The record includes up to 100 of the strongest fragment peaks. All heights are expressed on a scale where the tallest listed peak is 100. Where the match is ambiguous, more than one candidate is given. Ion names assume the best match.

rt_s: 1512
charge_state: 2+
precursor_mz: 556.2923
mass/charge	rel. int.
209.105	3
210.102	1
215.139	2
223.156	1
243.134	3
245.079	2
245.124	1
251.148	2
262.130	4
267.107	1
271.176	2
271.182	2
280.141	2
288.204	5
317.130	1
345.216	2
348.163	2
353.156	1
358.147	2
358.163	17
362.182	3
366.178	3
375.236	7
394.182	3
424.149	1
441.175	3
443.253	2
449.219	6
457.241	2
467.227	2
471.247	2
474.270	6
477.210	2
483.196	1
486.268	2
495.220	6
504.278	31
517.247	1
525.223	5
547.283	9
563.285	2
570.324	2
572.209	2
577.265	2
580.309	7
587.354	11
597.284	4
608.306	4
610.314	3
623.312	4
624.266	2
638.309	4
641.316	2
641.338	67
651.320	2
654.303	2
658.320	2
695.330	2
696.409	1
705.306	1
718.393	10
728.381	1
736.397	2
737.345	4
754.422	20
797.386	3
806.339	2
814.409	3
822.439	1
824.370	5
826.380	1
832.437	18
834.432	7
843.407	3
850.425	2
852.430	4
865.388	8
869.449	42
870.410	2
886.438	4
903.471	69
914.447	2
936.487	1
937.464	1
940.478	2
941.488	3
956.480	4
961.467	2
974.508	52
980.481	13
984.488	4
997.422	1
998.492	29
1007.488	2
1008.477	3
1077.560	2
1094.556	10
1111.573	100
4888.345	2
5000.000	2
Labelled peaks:
209.11 → b2
262.13 → b3-H2O
271.18 → y2-NH3
280.14 → b3
288.20 → y2
317.13 → int(ANM)
348.16 → b7 2+
394.18 → b4
457.24 → y4-NH3
474.27 → y4
525.22 → b5
547.28 → precursor-H2O 2+
570.32 → y5-NH3
587.35 → y5
610.31 → a6
638.31 → b6
695.33 → b7
718.39 → y6
824.37 → b8
832.44 → y7
886.44 → y8-NH3
903.47 → y8
937.46 → b9
974.51 → y9
1111.57 → precursor
Candidate: HAANMLGELR
Confidence in the match: very strong, 99%
Modified residues: none; Precursor error: +8.7 ppm; Bond coverage: 9 of 9; Precursor neutral mass: 1110.570 Da

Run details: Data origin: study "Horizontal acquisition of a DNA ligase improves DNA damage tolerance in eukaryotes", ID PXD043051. Source species: Adineta vaga. The sample was digested using trypsin. These spectra were measured on timsTOF Pro.